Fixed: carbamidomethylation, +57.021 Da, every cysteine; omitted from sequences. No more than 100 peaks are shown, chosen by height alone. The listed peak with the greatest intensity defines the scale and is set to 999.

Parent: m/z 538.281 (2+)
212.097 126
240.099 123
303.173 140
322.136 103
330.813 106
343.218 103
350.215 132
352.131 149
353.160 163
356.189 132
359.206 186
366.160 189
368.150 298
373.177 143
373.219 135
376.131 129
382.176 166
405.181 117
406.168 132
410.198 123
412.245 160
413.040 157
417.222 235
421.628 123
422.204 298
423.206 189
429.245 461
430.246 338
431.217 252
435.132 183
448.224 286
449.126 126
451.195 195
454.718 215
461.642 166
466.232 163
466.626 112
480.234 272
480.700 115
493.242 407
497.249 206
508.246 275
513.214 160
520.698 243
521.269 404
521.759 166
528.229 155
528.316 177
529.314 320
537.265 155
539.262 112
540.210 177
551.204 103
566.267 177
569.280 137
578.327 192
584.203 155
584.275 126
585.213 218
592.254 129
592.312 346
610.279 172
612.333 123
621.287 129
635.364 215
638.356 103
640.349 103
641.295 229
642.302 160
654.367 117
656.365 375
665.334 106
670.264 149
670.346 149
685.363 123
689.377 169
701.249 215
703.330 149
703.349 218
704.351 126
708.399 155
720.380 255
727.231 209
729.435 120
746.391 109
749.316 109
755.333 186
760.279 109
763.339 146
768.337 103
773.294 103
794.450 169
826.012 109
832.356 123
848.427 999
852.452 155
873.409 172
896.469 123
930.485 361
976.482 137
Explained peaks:
422.204 y4
493.242 y5 +A
592.312 y6 +V
720.380 y7 +Q
848.427 y8 +Q
976.482 y9 +Q
356.189 b3 +VQQ
405.181 y4-NH3
429.245 y5-CH4SO
528.316 y6-CH4SO
703.349 y7-NH3
480.234 y9-NH3++
466.232 b4-H2O
704.351 y7-NH3 13C
Putative IDs:
#1 VQQQVAAGM(ox)K	secure
Modifications: oxidation on M9; Molecular formula: C44H78N14O15S; Monoisotopic mass: 1074.5492 Da; Share of listed intensity explained: 22%; Cleavages seen: 6 of 9; Measured neutral mass: 1074.547 Da; Order not shown by the fragments: A7-K10

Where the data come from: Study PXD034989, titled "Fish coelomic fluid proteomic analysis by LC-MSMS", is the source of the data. The proteins were cleaved with trypsin. These spectra were measured on timsTOF Pro.